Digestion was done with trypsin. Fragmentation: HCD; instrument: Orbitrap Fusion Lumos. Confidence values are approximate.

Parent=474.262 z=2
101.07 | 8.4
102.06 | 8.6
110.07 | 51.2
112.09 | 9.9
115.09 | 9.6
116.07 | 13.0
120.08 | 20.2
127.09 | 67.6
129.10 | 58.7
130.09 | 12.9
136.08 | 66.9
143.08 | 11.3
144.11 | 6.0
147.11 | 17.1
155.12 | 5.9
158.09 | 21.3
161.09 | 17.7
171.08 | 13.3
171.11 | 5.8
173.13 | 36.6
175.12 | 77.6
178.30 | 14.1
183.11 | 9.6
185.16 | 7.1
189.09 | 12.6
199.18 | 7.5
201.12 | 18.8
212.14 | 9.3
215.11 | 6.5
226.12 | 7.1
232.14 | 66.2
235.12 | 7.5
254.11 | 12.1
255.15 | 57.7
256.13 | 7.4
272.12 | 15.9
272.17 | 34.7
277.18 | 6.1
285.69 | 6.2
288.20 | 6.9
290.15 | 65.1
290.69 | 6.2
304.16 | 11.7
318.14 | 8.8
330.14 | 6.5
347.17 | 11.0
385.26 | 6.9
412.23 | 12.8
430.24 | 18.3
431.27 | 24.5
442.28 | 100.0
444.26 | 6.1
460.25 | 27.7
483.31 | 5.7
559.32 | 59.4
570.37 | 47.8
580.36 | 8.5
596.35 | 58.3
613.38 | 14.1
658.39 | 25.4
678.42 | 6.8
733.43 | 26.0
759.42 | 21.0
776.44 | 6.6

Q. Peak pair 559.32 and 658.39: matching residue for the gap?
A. Here the gap is 99.07, a match for valine (V) with its residue mass of 99.07.

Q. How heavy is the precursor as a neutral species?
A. It is 946.509 Da, since (m/z − 1.00728) × 2 gives that value.

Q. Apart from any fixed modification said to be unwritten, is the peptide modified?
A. The answer is no.

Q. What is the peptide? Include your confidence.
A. TSTVVLDGR (very high)

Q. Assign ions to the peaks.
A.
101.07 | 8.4 none
102.06 | 8.6 none
110.07 | 51.2 none
112.09 | 9.9 R-NH3 immonium
115.09 | 9.6 none
116.07 | 13.0 none
120.08 | 20.2 none
127.09 | 67.6 none
129.10 | 58.7 none
130.09 | 12.9 none
136.08 | 66.9 none
143.08 | 11.3 none
144.11 | 6.0 none
147.11 | 17.1 none
155.12 | 5.9 none
158.09 | 21.3 y1-NH3
161.09 | 17.7 a2
171.08 | 13.3 b2-H2O
171.11 | 5.8 none
173.13 | 36.6 none
175.12 | 77.6 y1
178.30 | 14.1 none
183.11 | 9.6 none
185.16 | 7.1 none
189.09 | 12.6 b2
199.18 | 7.5 none
201.12 | 18.8 none
212.14 | 9.3 none
215.11 | 6.5 y2-NH3
226.12 | 7.1 none
232.14 | 66.2 y2
235.12 | 7.5 none
254.11 | 12.1 none
255.15 | 57.7 none
256.13 | 7.4 none
272.12 | 15.9 b3-H2O
272.17 | 34.7 none
277.18 | 6.1 none
285.69 | 6.2 none
288.20 | 6.9 none
290.15 | 65.1 none
290.69 | 6.2 none
304.16 | 11.7 none
318.14 | 8.8 none
330.14 | 6.5 y3-NH3
347.17 | 11.0 y3
385.26 | 6.9 none
412.23 | 12.8 none
430.24 | 18.3 none
431.27 | 24.5 none
442.28 | 100.0 none
444.26 | 6.1 none
460.25 | 27.7 y4
483.31 | 5.7 none
559.32 | 59.4 y5
570.37 | 47.8 none
580.36 | 8.5 none
596.35 | 58.3 none
613.38 | 14.1 none
658.39 | 25.4 y6
678.42 | 6.8 none
733.43 | 26.0 none
759.42 | 21.0 none
776.44 | 6.6 none

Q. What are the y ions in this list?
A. y1, y2, y3, y4, y5 and y6.